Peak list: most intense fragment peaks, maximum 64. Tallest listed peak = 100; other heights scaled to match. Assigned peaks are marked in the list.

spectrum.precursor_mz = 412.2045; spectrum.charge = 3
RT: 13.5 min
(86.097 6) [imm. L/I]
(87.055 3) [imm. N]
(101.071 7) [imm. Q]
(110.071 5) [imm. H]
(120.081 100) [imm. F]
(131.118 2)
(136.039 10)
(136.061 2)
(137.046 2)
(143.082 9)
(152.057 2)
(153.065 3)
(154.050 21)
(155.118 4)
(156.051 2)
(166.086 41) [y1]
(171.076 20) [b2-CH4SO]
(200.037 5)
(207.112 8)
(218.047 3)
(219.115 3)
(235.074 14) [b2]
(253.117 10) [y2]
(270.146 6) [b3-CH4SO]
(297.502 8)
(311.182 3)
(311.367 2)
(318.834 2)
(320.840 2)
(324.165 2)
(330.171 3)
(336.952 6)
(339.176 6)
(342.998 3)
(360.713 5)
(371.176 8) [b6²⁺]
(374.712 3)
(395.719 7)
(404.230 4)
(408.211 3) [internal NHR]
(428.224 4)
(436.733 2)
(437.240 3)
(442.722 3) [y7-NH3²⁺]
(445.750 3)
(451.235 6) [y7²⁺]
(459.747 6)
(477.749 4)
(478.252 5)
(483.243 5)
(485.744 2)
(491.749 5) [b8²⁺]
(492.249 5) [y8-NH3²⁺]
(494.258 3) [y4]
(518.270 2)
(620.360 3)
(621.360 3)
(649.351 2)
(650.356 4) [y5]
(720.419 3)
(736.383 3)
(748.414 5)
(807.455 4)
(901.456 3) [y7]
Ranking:
  SM(ox)VNHRLQSF	confident
Modifications: oxidation on M2; Formula: C52H83N17O16S; Theoretical neutral mass: 1233.5924 Da; Precursor error: -0.6 ppm; Bonds covered: 6 of 9; Neutral mass: 1233.592 Da

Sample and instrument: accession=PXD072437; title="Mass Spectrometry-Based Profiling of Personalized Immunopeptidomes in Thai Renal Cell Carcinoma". This sample is of Homo sapiens origin. Undigested sample; no protease applied. Tandem mass spectra were obtained on Q Exactive HF.